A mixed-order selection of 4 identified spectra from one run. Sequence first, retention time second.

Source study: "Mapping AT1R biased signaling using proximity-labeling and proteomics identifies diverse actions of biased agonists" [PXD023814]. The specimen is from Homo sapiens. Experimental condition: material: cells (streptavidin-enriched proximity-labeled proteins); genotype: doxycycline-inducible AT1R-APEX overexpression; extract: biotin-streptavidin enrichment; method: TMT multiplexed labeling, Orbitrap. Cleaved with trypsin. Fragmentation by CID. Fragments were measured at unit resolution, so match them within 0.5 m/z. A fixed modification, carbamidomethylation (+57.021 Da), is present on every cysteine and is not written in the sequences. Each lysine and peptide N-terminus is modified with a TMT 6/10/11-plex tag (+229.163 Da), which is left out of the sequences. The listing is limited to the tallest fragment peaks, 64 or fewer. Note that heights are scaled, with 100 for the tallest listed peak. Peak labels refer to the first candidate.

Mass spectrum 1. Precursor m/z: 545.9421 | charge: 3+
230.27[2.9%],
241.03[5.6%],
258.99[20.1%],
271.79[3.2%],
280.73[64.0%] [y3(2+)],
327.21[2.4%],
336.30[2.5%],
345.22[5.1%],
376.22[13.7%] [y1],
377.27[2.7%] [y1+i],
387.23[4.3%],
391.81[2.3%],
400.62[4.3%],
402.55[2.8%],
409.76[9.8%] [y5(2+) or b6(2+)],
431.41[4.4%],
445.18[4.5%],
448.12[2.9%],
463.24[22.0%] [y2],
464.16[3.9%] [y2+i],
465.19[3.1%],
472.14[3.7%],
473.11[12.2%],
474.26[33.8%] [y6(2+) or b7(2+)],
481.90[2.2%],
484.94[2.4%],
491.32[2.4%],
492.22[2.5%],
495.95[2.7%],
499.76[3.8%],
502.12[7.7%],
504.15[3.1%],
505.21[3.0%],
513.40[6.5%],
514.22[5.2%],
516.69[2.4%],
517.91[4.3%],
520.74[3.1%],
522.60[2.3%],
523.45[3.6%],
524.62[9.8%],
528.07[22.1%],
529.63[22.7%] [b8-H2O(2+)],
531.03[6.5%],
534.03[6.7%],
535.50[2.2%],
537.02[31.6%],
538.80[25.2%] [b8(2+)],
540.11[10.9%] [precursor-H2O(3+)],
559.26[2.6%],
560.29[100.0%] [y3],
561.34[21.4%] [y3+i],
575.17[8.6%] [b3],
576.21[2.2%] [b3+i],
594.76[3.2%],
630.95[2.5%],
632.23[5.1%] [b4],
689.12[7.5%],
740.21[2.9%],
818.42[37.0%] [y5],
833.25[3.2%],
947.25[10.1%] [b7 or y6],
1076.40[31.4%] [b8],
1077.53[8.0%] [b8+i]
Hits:
#1 DTEGGEEEPSK 99%
RT: 9.8 min

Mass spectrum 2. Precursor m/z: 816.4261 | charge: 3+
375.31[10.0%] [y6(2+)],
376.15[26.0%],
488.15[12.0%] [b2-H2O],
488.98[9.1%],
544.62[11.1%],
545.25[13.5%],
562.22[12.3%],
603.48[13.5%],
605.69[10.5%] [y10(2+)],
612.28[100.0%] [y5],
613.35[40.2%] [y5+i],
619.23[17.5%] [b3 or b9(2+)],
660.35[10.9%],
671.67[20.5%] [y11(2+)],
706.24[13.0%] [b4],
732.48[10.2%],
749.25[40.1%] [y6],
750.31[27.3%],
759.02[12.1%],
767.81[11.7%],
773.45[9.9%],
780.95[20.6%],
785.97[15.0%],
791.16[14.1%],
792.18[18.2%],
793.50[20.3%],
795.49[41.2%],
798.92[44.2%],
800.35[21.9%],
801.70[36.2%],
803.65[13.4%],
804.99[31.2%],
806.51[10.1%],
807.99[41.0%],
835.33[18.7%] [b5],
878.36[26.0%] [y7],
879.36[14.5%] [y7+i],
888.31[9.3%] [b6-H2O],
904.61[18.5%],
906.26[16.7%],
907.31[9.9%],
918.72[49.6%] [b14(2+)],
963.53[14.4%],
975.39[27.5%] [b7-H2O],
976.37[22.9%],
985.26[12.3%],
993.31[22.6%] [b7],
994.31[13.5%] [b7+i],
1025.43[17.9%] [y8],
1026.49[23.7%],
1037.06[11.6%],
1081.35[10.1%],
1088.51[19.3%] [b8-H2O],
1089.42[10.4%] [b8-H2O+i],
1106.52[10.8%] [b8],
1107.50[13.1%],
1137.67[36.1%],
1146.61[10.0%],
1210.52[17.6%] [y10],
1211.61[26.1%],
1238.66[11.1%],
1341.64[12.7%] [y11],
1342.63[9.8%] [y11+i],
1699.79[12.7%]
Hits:
#1 EFLSEASIMGQFEHPNIIR 99%
RT: 79.6 min

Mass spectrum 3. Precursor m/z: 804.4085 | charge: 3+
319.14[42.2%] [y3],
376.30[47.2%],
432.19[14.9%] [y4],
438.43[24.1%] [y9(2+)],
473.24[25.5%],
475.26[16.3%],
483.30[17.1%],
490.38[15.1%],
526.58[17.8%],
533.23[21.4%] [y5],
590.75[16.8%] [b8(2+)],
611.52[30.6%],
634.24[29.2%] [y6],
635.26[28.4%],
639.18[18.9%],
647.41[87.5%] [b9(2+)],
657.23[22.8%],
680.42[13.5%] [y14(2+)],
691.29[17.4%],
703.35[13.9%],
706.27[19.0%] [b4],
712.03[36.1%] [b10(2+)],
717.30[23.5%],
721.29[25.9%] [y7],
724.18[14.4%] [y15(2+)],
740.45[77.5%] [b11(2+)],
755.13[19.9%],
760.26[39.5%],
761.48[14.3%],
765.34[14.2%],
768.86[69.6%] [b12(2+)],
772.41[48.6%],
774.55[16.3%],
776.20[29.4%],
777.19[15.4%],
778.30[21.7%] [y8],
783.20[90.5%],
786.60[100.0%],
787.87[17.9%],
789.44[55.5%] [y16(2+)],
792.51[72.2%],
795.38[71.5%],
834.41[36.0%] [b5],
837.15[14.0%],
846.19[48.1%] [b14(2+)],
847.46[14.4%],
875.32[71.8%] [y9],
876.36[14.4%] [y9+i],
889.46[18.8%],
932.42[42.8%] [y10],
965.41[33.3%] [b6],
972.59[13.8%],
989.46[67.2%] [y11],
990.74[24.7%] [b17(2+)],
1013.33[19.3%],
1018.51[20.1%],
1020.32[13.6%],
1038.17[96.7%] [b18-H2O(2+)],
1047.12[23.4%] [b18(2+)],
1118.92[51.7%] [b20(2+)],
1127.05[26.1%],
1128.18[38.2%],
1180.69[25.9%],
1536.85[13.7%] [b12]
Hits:
#1 EYIAQMSQLEGGPGSTTISGR 99%
RT: 50.5 min

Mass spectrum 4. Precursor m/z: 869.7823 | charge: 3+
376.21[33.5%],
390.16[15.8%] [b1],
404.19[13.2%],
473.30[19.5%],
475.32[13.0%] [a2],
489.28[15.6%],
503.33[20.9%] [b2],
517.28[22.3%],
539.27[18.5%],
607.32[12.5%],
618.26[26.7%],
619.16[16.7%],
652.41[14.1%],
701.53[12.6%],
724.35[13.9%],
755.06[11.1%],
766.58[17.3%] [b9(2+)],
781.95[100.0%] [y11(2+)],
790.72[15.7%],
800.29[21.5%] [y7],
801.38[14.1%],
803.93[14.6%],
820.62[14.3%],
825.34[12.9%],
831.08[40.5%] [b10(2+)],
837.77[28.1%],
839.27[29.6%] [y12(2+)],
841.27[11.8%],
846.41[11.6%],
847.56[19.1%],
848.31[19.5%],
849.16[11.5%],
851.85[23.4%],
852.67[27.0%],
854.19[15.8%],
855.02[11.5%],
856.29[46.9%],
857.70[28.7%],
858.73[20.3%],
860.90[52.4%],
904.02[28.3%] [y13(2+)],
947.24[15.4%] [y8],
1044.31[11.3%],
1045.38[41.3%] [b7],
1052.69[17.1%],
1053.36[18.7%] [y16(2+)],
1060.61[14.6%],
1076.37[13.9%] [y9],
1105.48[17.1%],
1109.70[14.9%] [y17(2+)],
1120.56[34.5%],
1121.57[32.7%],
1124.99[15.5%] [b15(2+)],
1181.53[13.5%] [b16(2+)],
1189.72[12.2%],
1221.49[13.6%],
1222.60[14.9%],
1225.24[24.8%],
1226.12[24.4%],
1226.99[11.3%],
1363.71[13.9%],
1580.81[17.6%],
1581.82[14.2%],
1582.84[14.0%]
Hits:
#1 CLPSNEDKEEFPLCALAR 99%
RT: 60.3 min